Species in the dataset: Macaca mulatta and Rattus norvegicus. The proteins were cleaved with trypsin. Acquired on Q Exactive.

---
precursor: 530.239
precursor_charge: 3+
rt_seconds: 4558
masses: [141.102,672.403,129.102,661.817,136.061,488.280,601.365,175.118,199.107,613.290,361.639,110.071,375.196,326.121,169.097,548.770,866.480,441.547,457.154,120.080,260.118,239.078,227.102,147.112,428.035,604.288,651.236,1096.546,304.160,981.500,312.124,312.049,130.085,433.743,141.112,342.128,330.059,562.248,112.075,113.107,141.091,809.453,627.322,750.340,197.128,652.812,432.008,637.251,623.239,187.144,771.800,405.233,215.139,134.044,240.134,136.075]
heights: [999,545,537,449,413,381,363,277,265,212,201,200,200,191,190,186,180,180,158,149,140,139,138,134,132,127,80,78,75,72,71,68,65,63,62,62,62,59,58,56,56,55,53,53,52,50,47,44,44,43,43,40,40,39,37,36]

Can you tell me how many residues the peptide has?
Its length is 14 residues.

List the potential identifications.
S(ph)VPEDDGHALLAER
Confidence: very strong

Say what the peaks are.
immonium H at 110.07; b2-H3PO4 at 169.10; y1 at 175.12; int(VP) at 197.13; int(PE-CO) at 199.11; int(PE) at 227.10; a2 at 239.08; y2 at 304.16; int(PED) at 342.13; y3 at 375.20; y7++ at 405.23; y8++ at 433.74; y12+++ at 441.55; int(PEDD) at 457.15; y4 at 488.28; y10++ at 548.77; y5 at 601.37; y11-H2O++ at 604.29; y11++ at 613.29; int(PEDDGH) at 651.24; y12-H2O++ at 652.81; y12++ at 661.82; y6 at 672.40; y7 at 809.45; y8 at 866.48; y9 at 981.50